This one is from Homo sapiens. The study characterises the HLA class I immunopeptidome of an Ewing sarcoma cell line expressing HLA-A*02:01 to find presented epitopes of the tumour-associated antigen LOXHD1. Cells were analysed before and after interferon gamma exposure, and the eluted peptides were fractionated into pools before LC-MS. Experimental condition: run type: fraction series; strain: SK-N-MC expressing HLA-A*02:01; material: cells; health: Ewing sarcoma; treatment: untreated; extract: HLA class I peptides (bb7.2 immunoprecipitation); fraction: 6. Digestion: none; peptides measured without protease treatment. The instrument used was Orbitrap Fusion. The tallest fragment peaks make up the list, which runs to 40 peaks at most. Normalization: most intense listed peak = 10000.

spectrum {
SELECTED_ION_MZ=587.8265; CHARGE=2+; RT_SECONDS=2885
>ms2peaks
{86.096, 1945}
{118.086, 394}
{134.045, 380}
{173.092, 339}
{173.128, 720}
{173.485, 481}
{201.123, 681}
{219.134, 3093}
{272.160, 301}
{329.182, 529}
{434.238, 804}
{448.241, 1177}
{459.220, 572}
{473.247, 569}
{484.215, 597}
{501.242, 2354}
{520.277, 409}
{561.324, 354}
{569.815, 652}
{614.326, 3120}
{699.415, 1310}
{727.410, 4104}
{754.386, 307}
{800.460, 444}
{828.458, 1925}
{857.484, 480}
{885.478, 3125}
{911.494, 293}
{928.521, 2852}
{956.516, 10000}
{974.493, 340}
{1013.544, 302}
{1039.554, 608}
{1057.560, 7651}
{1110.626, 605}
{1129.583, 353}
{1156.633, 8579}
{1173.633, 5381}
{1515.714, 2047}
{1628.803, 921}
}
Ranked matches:
#1 RTNEIITGATV (prob. 0.99)
Mods: none | Molecular formula: C49H87N15O18 | Monoisotopic mass: 1173.6354 Da | Mass error: +2.6 ppm | Matched intensity: 69% | Cleavages seen: 7 of 10 | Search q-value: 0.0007 | Stretches of unproven order: R1-E4
Fragment ions:
imm. L/I: 86.096
y1: 118.086
int AT: 173.092
y2-H2O: 201.123
y2: 219.134
y3-H2O: 272.160
y4-H2O: 329.182
b8-H2O 2+: 434.238
y5: 448.241
a4: 473.247
b4-NH3: 484.215
b4: 501.242
b10-H2O 2+: 520.277
y6: 561.324
b5: 614.326
a6: 699.415
b6: 727.410
a7: 800.460
b7: 828.458
a8: 857.484
b8: 885.478
a9: 928.521
b9: 956.516
b10-H2O: 1039.554
b10: 1057.560